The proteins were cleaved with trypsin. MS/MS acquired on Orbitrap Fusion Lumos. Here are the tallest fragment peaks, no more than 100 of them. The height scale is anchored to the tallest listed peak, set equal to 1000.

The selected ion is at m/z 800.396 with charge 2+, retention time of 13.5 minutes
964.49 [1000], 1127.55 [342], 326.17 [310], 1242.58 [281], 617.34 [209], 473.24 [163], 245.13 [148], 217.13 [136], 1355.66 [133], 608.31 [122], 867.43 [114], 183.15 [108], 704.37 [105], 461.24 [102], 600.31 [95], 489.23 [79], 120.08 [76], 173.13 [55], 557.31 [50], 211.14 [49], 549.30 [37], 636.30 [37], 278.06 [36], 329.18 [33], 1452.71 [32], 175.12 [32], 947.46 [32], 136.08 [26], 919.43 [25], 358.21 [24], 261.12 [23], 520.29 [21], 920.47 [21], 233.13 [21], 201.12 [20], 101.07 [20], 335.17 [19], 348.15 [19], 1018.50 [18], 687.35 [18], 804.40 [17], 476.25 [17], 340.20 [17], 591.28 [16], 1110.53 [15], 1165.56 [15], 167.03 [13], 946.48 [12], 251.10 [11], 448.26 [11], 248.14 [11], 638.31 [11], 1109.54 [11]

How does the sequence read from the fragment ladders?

Charge 2+ and m/z 800.396 put the neutral mass of the precursor at 1598.777 Da.

y series, read from the C-terminus, beginning at water plus a proton (19.018):
y1 175.12: +156.10 = R
y ion 520.29: +345.17 = a stretch of undetermined residues
y ion 617.34: +97.05 = P
y ion 704.37: +87.03 = S
y ion 867.43: +163.06 = Y
y ion 964.49: +97.06 = P
y ion 1127.55: +163.06 = Y
y ion 1242.58: +115.03 = D
y ion 1355.66: +113.08 = L/I
y ion 1452.71: +97.05 = P
Final y -> MH+: 147.07 = F

Reading the b ions from the N-terminus, with a proton (1.007) as the start:
b2 245.13: +244.12 = perhaps F + P, or L/I + M (order unknown)
b3 358.21: +113.08 = L/I
b4 473.24: +115.03 = D
b5 636.30: +163.06 = Y

Reading, N- to C-terminus: FPLDYPYSP<gap 345.17>R (unresolved stretches are given as masses). L is written for L/I.

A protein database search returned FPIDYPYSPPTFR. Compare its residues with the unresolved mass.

The gap of 345.17 is PTF, calculated 345.169.
Its calculated mass is 1598.777 Da, and the precursor gives 1598.777.

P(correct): 0.99
Ions assigned: {"imm(F)": 120.08, "imm(Y)": 136.08, "y(1)": 175.12, "internal-PI-28": 183.15, "internal-PI": 211.14, "a(2)": 217.13, "internal-YP-28": 233.13, "b(2)": 245.13, "internal-YS": 251.10, "internal-YP": 261.12, "internal-PID": 326.17, "b(3)-18": 340.20, "internal-PYS": 348.15, "b(3)": 358.21, "b(4)": 473.24, "internal-PIDY": 489.23, "y(4)": 520.29, "y(5)-17": 600.31, "a(5)": 608.31, "y(5)": 617.34, "b(5)": 636.30, "y(6)-17": 687.35, "y(6)": 704.37, "y(7)": 867.43, "y(8)-18": 946.48, "y(8)-17": 947.46, "y(8)": 964.49, "y(9)-18": 1109.54, "y(9)-17": 1110.53, "y(9)": 1127.55, "y(10)": 1242.58, "y(11)": 1355.66, "y(12)": 1452.71}